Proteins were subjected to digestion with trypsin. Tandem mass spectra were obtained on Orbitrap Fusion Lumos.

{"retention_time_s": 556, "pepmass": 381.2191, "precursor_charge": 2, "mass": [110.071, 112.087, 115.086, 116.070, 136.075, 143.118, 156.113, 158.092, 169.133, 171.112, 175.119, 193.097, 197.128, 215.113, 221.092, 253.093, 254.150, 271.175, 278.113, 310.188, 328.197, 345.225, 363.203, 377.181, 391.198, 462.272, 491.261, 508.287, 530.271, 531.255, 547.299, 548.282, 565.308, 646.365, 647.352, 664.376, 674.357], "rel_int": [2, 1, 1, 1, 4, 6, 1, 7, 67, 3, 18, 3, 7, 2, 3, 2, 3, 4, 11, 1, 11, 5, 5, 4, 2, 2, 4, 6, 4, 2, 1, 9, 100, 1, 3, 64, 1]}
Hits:
#1 VPGYGIR (prob. 75%)
Interpreted peaks:
112.087  imm R-NH3
136.075  imm Y
143.118  int. GI-CO
158.092  y1-NH3+
169.133  a2+
171.112  int. GI
175.119  y1+
193.097  int. GY-CO
197.128  b2+
221.092  int. GY
254.150  b3+
271.175  y2-NH3+
278.113  int. GYG
328.197  y3-NH3+
345.225  y3+
391.198  int. GYGI
491.261  y4-NH3+
508.287  y4+
548.282  y5-NH3+
565.308  y5+